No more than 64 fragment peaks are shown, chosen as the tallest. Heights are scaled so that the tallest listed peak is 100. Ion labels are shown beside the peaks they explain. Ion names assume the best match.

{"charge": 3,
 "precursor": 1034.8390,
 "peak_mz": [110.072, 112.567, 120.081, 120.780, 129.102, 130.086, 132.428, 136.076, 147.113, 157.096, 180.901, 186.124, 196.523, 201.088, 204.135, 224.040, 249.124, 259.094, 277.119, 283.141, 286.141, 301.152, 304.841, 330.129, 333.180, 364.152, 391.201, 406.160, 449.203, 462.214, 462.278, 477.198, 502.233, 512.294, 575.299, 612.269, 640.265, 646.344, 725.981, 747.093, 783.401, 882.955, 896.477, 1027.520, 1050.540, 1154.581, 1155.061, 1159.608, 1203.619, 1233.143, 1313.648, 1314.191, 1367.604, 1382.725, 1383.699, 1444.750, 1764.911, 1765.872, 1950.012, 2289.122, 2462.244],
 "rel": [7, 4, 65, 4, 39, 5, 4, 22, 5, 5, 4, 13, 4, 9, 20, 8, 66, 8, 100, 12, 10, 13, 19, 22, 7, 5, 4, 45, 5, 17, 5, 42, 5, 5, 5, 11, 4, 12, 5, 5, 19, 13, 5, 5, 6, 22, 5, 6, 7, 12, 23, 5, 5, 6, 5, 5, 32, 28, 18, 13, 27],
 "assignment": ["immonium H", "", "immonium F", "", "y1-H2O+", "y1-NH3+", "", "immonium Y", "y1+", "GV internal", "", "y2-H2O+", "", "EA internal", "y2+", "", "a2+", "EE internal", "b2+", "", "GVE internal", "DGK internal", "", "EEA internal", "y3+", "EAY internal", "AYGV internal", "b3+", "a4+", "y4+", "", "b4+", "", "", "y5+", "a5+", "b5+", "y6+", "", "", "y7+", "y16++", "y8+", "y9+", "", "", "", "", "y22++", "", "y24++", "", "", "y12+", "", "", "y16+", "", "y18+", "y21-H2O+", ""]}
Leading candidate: FEEAYGVEIDGKPGLDNIQMLHAIEEGK
ID confidence: 0.99
PTMs: none | Elemental formula: C137H212N34O46S | Mass error: -2.1 ppm | Intensity explained: 77% | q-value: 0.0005 | Protein: Putative formate dehydrogenase YrhE (yrhE, Q795Y4)

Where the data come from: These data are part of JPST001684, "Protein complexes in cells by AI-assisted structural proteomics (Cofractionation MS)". The sample was obtained from Bacillus subtilis subsp. subtilis str. 168. Digestion of the proteins employed trypsin. Data were collected on Q Exactive.